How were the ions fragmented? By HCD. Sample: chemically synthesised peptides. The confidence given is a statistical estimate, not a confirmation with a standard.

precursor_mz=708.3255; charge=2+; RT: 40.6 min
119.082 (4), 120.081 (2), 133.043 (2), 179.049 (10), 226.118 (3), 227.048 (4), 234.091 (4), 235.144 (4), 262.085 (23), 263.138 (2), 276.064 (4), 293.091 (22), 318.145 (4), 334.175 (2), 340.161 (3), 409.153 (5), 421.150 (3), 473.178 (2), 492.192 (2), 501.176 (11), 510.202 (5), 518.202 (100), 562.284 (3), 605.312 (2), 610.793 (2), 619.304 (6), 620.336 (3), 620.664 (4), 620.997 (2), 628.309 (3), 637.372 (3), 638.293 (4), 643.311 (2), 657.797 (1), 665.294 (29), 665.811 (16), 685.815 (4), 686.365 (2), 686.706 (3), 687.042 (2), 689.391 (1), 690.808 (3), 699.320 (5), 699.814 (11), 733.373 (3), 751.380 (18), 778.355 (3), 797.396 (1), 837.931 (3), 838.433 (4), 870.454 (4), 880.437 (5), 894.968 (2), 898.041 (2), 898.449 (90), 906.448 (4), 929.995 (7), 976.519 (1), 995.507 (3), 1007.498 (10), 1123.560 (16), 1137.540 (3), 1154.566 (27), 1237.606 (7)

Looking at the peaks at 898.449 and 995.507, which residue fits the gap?
Gap: 97.058 | Match: proline (P) | Residue mass: 97.053

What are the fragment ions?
{"518.20": "y4", "898.45": "b7", "1154.57": "y9", "262.09": "b2", "293.09": "y2", "751.38": "b6", "1123.56": "b9", "699.81": "parent-NH3++", "501.18": "y4-NH3", "179.05": "y1", "1007.50": "y8", "1237.61": "b10", "619.30": "b10++", "880.44": "b7-H2O", "699.32": "parent-H2O++", "409.15": "b3", "510.20": "b4", "638.29": "b5", "906.45": "y7", "234.09": "a2", "870.45": "a7", "276.06": "y2-NH3", "340.16": "int(PQN)", "733.37": "b6-H2O", "1137.54": "y9-NH3", "562.28": "b9++", "226.12": "int(PQ)", "778.36": "y6", "995.51": "b8", "421.15": "y3", "133.04": "Imm-C(cam)", "610.79": "b10-NH3++", "492.19": "b4-H2O", "120.08": "Imm-F", "657.80": "y10++"}

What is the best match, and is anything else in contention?
TC[Carbamidomethyl]FTKLFPQNC[Carbamidomethyl]
Conf.: 99%